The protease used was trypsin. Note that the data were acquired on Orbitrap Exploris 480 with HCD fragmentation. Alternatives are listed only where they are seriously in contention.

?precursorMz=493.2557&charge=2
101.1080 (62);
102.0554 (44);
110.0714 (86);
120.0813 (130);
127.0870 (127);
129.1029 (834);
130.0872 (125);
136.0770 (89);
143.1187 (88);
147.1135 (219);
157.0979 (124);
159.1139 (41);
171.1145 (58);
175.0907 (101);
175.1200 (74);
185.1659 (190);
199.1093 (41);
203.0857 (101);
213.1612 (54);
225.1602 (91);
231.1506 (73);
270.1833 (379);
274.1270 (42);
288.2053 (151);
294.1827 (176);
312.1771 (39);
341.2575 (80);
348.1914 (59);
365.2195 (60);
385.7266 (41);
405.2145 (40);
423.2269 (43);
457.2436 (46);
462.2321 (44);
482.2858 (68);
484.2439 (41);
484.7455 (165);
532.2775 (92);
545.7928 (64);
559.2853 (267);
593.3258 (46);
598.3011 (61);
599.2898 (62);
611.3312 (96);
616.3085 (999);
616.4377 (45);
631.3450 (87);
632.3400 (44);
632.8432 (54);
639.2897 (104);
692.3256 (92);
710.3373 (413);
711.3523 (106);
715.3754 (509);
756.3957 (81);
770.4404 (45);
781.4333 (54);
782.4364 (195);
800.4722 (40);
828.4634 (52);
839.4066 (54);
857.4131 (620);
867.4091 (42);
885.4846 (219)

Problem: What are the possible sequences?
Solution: KFASEEFK
Est. probability: 99%
Other contenders: none found

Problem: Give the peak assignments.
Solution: 147.1135 is y1, 294.1827 is y2, 423.2269 is y3, 639.2897 is y5, 710.3373 is y6, 857.4131 is y7, 692.3256 is b6, 839.4066 is b7, 129.1029 is y1-H2O, 130.0872 is y1-NH3, 405.2145 is y3-H2O, 101.1080 is a1, 484.2439 is precursor-H2O++, 484.7455 is precursor-NH3++, 102.0554 is immonium E, 120.0813 is immonium F

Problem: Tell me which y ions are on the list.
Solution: y1, y2, y3, y5, y6 and y7.

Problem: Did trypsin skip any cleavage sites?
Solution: Missed cleavage count: 1; located after K1.

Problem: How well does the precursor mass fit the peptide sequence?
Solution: The deviation from the calculated m/z of 493.2531 is +5.3 ppm.